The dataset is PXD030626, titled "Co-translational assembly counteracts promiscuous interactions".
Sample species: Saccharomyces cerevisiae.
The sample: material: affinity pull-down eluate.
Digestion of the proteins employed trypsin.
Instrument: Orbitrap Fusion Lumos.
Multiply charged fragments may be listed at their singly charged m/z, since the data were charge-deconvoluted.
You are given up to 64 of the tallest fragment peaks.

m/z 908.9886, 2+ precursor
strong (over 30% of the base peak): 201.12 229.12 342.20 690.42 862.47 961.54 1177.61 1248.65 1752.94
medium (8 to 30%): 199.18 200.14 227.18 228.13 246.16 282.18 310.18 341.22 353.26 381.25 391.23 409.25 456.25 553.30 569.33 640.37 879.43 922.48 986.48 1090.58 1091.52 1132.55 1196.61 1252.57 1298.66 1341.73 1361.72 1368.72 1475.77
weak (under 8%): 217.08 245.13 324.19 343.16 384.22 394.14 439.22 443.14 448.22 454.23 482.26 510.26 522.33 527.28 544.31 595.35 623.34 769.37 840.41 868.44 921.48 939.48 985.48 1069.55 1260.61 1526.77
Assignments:
310.18  y2
409.25  y3
522.33  y4
690.42  y6
862.47  y8
961.54  y9
1090.58  y10
1177.61  y11
1248.65  y12
1361.72  y13
1475.77  y14
229.12  b2
342.20  b3
456.25  b4
569.33  b5
640.37  b6
391.23  y3-H2O
324.19  b3-H2O
439.22  b4-NH3
623.34  b6-NH3
201.12  a2
199.18  int IL-CO
200.14  int LN-CO
217.08  int SE
227.18  int IL
228.13  int LN
282.18  int PAL
341.22  int ILN
381.25  int PALV
544.31  int PALVY
Candidate peptides:
1. DILNLASEVGDPALVYK, very high
Modified residues: none | Mass error: +0.4 ppm | Bond coverage: 12 of 16 | Measured neutral mass: 1815.963 Da